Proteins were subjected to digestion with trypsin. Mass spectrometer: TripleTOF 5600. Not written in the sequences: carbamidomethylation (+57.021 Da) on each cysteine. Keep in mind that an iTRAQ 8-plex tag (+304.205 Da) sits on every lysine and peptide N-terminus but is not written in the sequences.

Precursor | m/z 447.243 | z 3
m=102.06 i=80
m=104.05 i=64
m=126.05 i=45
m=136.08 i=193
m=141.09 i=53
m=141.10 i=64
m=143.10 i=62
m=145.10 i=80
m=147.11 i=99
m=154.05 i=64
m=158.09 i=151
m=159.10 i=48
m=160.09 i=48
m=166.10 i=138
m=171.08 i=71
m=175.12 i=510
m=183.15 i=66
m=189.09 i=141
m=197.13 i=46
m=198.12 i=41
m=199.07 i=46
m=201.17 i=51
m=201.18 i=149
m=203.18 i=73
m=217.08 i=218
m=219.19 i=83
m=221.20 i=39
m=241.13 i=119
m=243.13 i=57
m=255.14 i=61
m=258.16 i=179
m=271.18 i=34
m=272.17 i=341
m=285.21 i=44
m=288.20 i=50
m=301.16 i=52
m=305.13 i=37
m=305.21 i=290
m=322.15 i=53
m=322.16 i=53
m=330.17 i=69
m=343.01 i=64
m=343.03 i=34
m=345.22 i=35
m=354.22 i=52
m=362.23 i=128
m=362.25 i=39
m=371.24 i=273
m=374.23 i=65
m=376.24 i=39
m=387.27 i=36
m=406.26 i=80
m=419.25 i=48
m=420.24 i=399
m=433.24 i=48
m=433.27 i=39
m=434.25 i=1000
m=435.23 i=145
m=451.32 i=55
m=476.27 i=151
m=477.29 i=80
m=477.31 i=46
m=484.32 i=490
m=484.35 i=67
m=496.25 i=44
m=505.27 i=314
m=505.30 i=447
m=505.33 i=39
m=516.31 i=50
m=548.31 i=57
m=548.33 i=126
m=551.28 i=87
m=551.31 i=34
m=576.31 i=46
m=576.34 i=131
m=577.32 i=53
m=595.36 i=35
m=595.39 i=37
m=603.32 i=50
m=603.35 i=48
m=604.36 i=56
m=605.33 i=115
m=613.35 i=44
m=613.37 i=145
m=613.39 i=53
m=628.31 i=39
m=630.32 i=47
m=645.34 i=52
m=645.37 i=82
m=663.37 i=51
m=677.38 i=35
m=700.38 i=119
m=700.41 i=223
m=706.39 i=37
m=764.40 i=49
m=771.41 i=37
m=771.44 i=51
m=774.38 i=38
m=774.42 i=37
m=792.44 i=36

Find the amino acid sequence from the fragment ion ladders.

The 3+ precursor ion, m/z 447.243, has neutral mass 1338.707 Da.

y ladder, starting at 19.018 for water plus a proton, read from the C-terminus:
y1 175.12: +156.10 = R
y2 322.16: +147.04 = M(+15.99)
y3 435.23: +113.07 = L/I
y4 548.33: +113.10 = L/I
y5 677.38: +129.05 = E
y6 764.40: +87.02 = S
Mass difference, last y ion to MH+: 575.31 = a gap that could be D + R, after taking off the terminal +304.21

Starting from a proton (1.007), the b series reads from the N-terminus:
b1 434.25: +433.24 = E with the terminal +304.21
b2 505.30: +71.05 = A
b3 576.34: +71.04 = A
b4 663.37: +87.03 = S

Result: EAASELLM[Oxidation]R, 1338.712 Da (calculated). Telling L from I takes more than these masses.

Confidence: secure, 99%
Peak annotations:
102.06 Imm-E
104.05 Imm-M
158.09 y_1-NH3
175.12 y_1
258.16 y_2-CH4SO
305.13 y_2-NH3
322.16 y_2
330.17 internal SEL
371.24 y_3-CH4SO
406.26 a_1
434.25 b_1
435.23 y_3
477.31 a_2
505.30 b_2
548.33 y_4
576.34 b_3
613.37 y_5-CH4SO
645.34 b_4-H2O
663.37 b_4
677.38 y_5
764.40 y_6
771.44 y_7-CH4SO
774.38 b_5-H2O